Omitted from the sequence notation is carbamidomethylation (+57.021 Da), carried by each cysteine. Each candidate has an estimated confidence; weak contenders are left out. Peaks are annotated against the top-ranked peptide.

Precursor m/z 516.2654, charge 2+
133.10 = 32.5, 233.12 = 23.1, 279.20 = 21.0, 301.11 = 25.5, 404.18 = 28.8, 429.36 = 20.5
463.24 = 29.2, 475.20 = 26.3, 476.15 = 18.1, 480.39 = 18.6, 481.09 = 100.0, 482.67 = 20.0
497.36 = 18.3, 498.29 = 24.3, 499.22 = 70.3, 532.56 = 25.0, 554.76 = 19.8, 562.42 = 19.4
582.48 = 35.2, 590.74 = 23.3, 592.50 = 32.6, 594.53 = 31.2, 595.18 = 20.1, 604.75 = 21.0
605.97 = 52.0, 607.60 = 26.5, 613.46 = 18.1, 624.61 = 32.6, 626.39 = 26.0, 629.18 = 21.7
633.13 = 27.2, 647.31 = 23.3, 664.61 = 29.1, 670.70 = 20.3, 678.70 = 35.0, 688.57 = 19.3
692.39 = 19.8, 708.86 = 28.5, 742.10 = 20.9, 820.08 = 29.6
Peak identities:
475.20 → y4
301.11 → y3-H2O
429.36 → b4 or b9++
Peptide: GELEAGRGSR
Probability correct: 50%
Close rivals: KVGGGGTAGGDR, 10%; something else, 40%
More than one peptide fits the precursor and some of the fragments.

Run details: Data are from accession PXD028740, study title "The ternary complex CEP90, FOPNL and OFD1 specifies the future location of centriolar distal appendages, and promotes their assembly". Organism of origin: Homo sapiens. Conditions of this sample: strain: HEK293 Flp-In T-REx; material: centrosome-nucleus complexes; extract: streptavidin pull-down (BioID). Proteins were cut into peptides with trypsin. Fragment spectra were generated by CID and measured on Orbitrap Fusion. Low-resolution MS/MS; allow 0.5 m/z on fragment masses.